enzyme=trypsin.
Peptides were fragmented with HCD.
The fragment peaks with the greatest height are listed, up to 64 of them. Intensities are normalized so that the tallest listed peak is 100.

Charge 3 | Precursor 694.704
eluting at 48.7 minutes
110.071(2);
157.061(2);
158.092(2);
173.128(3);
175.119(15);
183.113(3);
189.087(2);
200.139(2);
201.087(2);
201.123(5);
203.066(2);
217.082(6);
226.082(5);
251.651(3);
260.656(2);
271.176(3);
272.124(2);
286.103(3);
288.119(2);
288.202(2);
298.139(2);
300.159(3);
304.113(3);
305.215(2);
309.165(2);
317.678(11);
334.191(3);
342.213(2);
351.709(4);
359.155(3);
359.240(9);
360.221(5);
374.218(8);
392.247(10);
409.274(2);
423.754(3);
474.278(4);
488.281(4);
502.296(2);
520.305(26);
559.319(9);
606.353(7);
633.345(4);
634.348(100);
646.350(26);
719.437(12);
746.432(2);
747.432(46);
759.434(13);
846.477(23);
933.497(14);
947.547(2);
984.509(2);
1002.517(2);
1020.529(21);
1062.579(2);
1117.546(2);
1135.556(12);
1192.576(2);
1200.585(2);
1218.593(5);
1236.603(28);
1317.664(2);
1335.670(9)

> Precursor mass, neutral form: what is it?
The expression (m/z − 1.00728) × 3 evaluates to 2081.090 Da.

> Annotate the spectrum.
175.119  y1
288.202  y2
359.240  y3
488.281  y4
559.319  y5
646.350  y6
759.434  y7
933.497  y9
1020.529  y10
1135.556  y11
1236.603  y12
1335.670  y13
392.247  b1
520.305  b2
634.348  b3
747.432  b4
947.547  b6
1062.579  b7
158.092  y1-NH3
271.176  y2-NH3
342.213  y3-NH3
1002.517  y10-H2O
1117.546  y11-H2O
1218.593  y12-H2O
1317.664  y13-H2O
502.296  b2-H2O
606.353  a3
719.437  a4
173.128  int. VT-CO
183.113  int. VT-H2O
189.087  int. TD-CO
201.087  int. AE
201.123  int. VT
203.066  int. DS
217.082  int. TD
272.124  int. AEA
286.103  int. TDS-H2O
288.119  int. SAE
304.113  int. TDS
359.155  int. SAEA
305.215  cleaved tag

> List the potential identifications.
#1 (+304.21)-SQNIVTDSSSLSAEAIR [very high, 99%]

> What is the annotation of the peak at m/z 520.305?
m/z 520.305 represents b2, namely the first 2 residues (SQ), charge 1+.

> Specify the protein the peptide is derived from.
Spectrin beta chain, non-erythrocytic 1 (SPTBN1, Q01082), residues 1548 to 1564.

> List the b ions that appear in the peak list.
b1, b2, b3, b4, b6 and b7.

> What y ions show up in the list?
y1, y2, y3, y4, y5, y6, y7, y9, y10, y11, y12 and y13.